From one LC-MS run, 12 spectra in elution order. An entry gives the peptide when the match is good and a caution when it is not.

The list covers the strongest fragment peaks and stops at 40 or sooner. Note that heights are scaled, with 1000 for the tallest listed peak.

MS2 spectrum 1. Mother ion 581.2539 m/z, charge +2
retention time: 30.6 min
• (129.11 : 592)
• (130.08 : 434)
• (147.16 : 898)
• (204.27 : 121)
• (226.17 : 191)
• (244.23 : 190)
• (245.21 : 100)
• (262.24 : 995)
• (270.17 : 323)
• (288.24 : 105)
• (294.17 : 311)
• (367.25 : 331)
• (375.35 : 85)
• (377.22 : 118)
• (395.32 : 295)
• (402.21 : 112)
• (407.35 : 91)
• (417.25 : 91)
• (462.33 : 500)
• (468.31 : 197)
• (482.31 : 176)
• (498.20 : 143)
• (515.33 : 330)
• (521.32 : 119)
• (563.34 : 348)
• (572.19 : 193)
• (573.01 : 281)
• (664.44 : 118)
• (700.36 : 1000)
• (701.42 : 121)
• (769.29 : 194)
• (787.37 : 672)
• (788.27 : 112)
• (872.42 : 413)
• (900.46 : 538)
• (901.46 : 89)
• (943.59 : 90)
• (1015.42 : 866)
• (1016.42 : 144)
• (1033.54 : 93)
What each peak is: 147.16 y1 | 262.24 y2 | 375.35 y3 | 462.33 y4 | 664.44 y6 | 468.31 y8²⁺ | 498.20 b4 | 700.36 b6 | 787.37 b7 | 900.46 b8 | 1015.42 b9 | 129.11 y1-H2O | 244.23 y2-H2O | 1033.54 y9-NH3 | 769.29 b7-H2O | 572.19 precursor-H2O²⁺ | 701.42 b6 13C | 788.27 b7 13C | 901.46 b8 13C | 1016.42 b9 13C
Possible sequences:
- [-17.0265]-QDRDSDSLDK, 99%
Formula: C45H72N14O22
Explained intensity: 64%
Measured neutral mass: 1160.493 Da

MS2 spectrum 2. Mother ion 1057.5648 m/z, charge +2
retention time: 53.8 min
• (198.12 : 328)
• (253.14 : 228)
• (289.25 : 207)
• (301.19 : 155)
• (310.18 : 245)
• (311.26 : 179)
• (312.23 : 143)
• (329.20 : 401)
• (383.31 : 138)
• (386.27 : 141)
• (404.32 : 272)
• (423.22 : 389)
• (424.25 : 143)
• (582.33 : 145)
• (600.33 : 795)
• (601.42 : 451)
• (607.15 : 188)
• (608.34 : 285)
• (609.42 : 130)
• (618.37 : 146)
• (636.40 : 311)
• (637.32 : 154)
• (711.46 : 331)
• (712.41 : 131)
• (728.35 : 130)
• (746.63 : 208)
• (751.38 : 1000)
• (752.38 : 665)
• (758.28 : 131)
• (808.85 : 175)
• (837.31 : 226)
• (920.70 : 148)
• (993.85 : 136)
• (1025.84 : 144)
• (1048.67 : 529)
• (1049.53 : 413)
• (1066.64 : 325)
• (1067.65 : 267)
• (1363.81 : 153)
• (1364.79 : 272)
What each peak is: 289.25 y3 | 404.32 y4 | 600.33 y6 | 728.35 y7 | 1066.64 y10 | 1363.81 y13 | 837.31 y16²⁺ | 329.20 b4 | 636.40 b7 | 751.38 b8 | 386.27 y4-H2O | 582.33 y6-H2O | 198.12 b3-H2O | 618.37 b7-H2O | 301.19 a4 | 608.34 a7 | 1048.67 precursor-H2O²⁺ | 637.32 b7 13C | 1067.65 y10 13C
Possible sequences:
- GSALLGHDPAEPLKQPVDAAK, 99%
Formula: C93H152N26O30
Explained intensity: 54%
Measured neutral mass: 2113.115 Da

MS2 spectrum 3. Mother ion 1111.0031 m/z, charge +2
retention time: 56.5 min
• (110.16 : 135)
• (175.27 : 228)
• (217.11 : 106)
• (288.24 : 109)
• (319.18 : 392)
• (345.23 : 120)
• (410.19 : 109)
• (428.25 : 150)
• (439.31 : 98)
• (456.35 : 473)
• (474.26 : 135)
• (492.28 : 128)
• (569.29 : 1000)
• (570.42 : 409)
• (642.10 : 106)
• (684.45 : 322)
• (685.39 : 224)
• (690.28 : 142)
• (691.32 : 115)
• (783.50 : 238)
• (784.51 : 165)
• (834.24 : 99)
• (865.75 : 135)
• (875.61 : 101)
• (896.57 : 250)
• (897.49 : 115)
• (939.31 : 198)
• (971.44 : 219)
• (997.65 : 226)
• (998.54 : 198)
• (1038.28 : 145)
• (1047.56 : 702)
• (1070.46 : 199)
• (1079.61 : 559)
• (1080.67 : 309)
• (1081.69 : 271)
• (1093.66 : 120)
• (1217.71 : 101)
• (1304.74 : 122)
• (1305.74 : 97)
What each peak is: 175.27 y1 | 319.18 y3 | 456.35 y4 | 569.29 y5 | 684.45 y6 | 783.50 y7 | 896.57 y8 | 997.65 y9 | 865.75 y15²⁺ | 939.31 y16²⁺ | 217.11 b2 | 288.24 b3 | 345.23 b4 | 492.28 b5 | 439.31 y4-NH3 | 474.26 b5-H2O | 110.16 Imm-H | 570.42 y5 13C | 897.49 y8 13C
Possible sequences:
- TDAGM[+15.9949]FDVSHM[+15.9949]TIVDLHGSR, 99%
Formula: C92H145N27O33S2
Explained intensity: 53%
Measured neutral mass: 2219.992 Da

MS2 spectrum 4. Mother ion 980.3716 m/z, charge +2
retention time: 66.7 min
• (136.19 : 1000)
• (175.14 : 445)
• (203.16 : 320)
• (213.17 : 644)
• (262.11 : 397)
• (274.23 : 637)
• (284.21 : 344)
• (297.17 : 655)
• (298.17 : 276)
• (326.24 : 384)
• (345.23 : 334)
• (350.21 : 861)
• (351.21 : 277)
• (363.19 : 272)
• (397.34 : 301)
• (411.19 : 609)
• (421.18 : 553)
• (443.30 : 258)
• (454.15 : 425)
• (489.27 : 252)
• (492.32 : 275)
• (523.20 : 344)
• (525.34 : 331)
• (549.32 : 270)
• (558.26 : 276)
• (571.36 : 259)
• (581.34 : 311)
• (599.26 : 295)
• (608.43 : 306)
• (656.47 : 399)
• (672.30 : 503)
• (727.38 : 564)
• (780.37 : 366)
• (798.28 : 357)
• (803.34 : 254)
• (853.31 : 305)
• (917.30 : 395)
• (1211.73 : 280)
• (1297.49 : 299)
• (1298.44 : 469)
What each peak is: 297.17 y2 | 411.19 y4 | 558.26 y5 | 672.30 y7 | 803.34 y8 | 917.30 y10 | 203.16 b2 | 274.23 b3 | 599.26 b6 | 656.47 b7 | 727.38 b8 | 581.34 b6-H2O | 780.37 b9-H2O | 175.14 a2 | 571.36 a6
Possible sequences:
- SDAPDLGAAGGMGGMGGM[+15.9949]GGM[+15.9949]M, 65%
- SDAPDLGAAGGMGGMGGM[+15.9949]GGMM[+15.9949], 30%
Positional isomers that this scan does not fully resolve.
Measured neutral mass: 1958.729 Da

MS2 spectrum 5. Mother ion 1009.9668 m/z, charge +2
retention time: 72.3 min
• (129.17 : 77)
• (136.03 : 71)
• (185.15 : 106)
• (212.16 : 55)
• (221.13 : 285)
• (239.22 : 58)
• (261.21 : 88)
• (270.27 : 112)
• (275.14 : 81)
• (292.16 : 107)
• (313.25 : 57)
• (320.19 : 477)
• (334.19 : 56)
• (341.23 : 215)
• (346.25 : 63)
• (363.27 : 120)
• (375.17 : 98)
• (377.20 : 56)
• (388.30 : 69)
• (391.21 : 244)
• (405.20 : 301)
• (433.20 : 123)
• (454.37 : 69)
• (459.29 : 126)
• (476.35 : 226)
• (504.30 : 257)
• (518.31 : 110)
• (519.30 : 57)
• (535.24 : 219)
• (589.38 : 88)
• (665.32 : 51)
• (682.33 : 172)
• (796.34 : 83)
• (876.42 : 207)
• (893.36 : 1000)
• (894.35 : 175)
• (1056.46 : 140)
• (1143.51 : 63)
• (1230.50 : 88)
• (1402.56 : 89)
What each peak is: 261.21 y3 | 375.17 y4 | 535.24 y5 | 682.33 y6 | 796.34 y7 | 893.36 y8 | 1056.46 y9 | 1143.51 y10 | 1230.50 y11 | 1402.56 y13 | 221.13 b2 | 320.19 b3 | 433.20 b4 | 504.30 b5 | 876.42 b9 | 129.17 y1-H2O | 665.32 y6-NH3 | 292.16 a3 | 405.20 a4 | 476.35 a5 | 589.38 a6 | 894.35 y8 13C
Possible sequences:
- YGVIALGDSSYPNFC[+57.0215]NGGK, 99%
Formula: C89H131N23O29S
Explained intensity: 72%
Measured neutral mass: 2017.919 Da

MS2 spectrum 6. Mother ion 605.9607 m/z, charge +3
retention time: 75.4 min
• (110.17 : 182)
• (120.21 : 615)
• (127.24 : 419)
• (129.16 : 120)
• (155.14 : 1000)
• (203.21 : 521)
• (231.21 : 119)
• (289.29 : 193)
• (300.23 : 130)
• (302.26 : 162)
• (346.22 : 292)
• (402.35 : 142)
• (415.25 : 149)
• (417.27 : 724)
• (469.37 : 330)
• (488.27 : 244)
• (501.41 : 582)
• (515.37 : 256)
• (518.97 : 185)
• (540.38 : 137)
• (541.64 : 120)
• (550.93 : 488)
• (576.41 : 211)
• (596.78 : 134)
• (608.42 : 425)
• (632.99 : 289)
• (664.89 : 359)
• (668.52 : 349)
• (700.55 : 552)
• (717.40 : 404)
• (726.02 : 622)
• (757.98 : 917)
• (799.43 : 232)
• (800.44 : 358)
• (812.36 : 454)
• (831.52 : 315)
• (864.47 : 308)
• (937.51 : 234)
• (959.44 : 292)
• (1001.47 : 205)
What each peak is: 540.38 y4 | 668.52 y5 | 812.36 y7 | 959.44 y8 | 402.35 b5 | 120.21 Imm-F
Possible sequences:
- TSGVGDVQLFGSQYAMR, 90%
Formula: C78H122N22O26S
Explained intensity: 14%
Measured neutral mass: 1814.860 Da

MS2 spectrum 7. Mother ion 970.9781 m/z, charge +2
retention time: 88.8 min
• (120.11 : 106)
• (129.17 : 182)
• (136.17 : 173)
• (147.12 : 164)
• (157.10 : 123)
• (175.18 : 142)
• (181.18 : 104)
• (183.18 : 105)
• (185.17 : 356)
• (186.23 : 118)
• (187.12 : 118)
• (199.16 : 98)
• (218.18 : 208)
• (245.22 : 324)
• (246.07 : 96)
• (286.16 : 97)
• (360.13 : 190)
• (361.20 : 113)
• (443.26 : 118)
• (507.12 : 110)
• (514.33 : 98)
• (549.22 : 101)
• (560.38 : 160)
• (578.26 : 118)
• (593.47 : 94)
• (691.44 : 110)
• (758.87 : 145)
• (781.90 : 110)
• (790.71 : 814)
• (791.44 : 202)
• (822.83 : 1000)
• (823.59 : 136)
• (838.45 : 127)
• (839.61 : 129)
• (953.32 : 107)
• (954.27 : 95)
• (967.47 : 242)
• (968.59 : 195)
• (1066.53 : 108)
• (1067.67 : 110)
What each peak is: 147.12 y1 | 218.18 y2 | 560.38 y5 | 691.44 y6 | 838.45 y7 | 967.47 y8 | 1066.53 y9 | 822.83 y14²⁺ | 185.17 b2 | 129.17 y1-H2O | 157.10 a2 | 514.33 a5 | 120.11 Imm-F
Possible sequences:
- LAIPM[+15.9949]DM[+15.9949]AVEFMTQIAK, 99%
Formula: C85H141N19O26S3
Explained intensity: 41%
Measured neutral mass: 1939.942 Da

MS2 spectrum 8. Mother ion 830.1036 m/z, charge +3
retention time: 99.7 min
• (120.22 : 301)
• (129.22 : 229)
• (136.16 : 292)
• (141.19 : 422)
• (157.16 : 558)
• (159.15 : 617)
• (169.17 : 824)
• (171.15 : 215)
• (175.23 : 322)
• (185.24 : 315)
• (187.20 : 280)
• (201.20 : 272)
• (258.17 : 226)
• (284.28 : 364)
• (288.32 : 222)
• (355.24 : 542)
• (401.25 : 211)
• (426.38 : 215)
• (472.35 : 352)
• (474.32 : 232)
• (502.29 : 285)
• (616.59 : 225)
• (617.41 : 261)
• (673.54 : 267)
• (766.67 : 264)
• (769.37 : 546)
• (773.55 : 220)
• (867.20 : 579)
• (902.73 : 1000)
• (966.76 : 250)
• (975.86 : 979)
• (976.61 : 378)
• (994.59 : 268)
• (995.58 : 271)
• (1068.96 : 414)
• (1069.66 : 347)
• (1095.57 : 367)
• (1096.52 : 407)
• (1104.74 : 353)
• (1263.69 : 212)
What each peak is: 175.23 y1 | 616.59 y5 | 994.59 y8 | 1095.57 y9 | 673.54 y11²⁺ | 766.67 y13²⁺ | 975.86 y17²⁺ | 1068.96 y18²⁺ | 185.24 b2 | 258.17 y2-H2O | 966.76 y17-H2O²⁺ | 157.16 a2 or y1-H2O | 120.22 Imm-F | 136.16 Imm-Y | 159.15 Imm-W
Possible sequences:
- ALPAWFASLADLHTSQYQVLTR, 90%
Formula: C115H174N30O32
Explained intensity: 38%
Measured neutral mass: 2487.289 Da

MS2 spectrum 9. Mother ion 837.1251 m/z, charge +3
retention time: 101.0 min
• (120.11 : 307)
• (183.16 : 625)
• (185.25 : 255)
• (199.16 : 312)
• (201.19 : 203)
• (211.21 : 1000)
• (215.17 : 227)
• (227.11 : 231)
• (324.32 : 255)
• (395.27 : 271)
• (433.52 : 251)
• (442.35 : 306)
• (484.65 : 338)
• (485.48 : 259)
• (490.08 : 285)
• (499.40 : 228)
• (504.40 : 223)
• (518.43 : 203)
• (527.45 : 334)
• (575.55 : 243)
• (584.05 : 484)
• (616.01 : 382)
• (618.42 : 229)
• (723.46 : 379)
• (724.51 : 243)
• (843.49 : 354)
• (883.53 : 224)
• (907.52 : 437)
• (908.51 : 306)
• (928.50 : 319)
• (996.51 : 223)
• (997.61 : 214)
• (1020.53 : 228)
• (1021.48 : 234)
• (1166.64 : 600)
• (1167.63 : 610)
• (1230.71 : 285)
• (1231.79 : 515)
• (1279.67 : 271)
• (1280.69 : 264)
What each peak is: 723.46 y5 | 907.52 y7 | 1020.53 y8 | 1230.71 y10 | 616.01 y10²⁺ | 883.53 b8 | 442.35 b8²⁺ | 996.51 b9 | 1166.64 b11 | 584.05 b11²⁺ | 1279.67 b12 | 215.17 a2 | 908.51 y7 13C | 1280.69 b12 13C
Possible sequences:
- LEGRDPNTLIGLPLIALC[+57.0215]QM[+15.9949]LR, 90%
Formula: C109H189N31O32S2
Explained intensity: 35%
Measured neutral mass: 2508.353 Da

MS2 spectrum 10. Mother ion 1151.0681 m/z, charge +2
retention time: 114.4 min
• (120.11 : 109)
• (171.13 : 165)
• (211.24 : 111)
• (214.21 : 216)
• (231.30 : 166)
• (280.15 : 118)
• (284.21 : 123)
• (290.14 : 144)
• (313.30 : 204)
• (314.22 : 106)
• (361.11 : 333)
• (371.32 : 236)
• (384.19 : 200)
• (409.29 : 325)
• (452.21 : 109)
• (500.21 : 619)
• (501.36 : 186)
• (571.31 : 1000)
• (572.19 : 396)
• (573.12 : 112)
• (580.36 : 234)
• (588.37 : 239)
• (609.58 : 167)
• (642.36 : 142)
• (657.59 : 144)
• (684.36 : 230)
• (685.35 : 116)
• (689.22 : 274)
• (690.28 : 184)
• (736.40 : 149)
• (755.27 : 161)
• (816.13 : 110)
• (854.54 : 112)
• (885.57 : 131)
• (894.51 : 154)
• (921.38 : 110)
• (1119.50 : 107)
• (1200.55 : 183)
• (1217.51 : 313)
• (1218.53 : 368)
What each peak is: 231.30 y2 | 214.21 b2 | 313.30 b3 | 384.19 b4 | 588.37 b6 | 689.22 b7 | 1217.51 b12 | 284.21 y3-H2O | 571.31 b6-NH3 | 1200.55 b12-NH3 | 572.19 b6-NH3 13C
Possible sequences:
- VNVAGM[+15.9949]TPDNMAPLC[+57.0215]EAIVAVL, 75%
- VNVAGMTPDNM[+15.9949]APLC[+57.0215]EAIVAVL, 15%
Positional isomers that this scan does not fully resolve.
Measured neutral mass: 2300.122 Da

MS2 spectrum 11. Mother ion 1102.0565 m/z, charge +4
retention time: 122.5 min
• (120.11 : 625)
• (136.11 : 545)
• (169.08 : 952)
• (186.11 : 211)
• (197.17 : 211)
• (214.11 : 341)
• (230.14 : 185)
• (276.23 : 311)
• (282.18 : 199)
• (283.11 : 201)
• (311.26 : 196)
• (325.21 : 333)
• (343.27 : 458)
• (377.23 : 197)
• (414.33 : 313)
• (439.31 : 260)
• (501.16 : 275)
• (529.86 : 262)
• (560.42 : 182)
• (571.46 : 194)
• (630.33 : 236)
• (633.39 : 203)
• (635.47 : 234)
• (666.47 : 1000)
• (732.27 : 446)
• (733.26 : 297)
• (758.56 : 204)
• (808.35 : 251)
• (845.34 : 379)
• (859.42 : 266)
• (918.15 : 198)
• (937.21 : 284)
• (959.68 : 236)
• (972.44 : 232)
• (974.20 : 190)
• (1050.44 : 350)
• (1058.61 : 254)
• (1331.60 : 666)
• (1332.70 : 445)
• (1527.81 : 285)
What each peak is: 343.27 y3 | 414.33 y4 | 501.16 y5 | 937.21 y8 | 1050.44 y9 | 1331.60 y12 | 666.47 y12²⁺ | 1527.81 y14 | 633.39 b7 | 732.27 b8 | 845.34 b9 | 1058.61 b11 | 529.86 b11²⁺ | 808.35 b16²⁺ | 859.42 b17²⁺ | 325.21 y3-H2O | 630.33 y6-H2O | 571.46 b12-H2O²⁺ | 635.47 b13-H2O²⁺ | 120.11 Imm-F | 136.11 Imm-Y | 1332.70 y12 13C
Possible sequences:
- GGHPVNAVLNVTQAEQTFTFDNVYFQPVPALLC[+57.0215]EFSAPVK, 80%
- GGHPVNAVLNVTQAEQTFTFNNVYFQPVPALLC[+57.0215]EFSAPVK with an M+1 precursor, 10%
Another sequence also explains some of the peaks.
Measured neutral mass: 4404.197 Da

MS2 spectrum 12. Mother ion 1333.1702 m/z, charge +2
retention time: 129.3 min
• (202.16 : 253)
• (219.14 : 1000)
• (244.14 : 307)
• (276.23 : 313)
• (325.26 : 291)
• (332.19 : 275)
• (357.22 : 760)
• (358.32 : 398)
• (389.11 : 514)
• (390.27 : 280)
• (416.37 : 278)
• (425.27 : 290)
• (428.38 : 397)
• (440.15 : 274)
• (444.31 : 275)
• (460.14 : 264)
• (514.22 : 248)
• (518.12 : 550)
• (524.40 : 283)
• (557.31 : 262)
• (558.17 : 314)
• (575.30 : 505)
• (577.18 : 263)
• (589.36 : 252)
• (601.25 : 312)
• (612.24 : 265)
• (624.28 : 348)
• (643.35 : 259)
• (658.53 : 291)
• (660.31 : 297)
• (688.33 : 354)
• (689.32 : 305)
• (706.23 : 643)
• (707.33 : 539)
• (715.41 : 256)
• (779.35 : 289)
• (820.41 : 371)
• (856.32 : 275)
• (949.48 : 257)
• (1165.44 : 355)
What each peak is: 276.23 y2 | 389.11 y3 | 518.12 y4 | 706.23 y6 | 219.14 b2 | 332.19 b3 | 460.14 b4 | 575.30 b5 | 688.33 b6 | 557.31 b5-H2O | 558.17 b5-NH3 | 660.31 a6
Possible sequences:
- AM[+15.9949]LQDIATLTGGTVISEEIGMELEK, 90%
Formula: C113H193N27O42S2
Explained intensity: 37%
Measured neutral mass: 2664.326 Da

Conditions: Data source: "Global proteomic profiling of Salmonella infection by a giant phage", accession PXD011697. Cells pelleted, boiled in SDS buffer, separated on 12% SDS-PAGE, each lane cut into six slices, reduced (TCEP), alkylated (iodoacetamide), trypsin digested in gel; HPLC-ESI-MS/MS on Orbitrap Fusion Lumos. Sample conditions: organism: Salmonella enterica serovar Typhimurium; material: cells; medium: M9CA medium with glucose. Digest: trypsin. MS used: Orbitrap Fusion Lumos. Fragment tolerance: 0.5 m/z.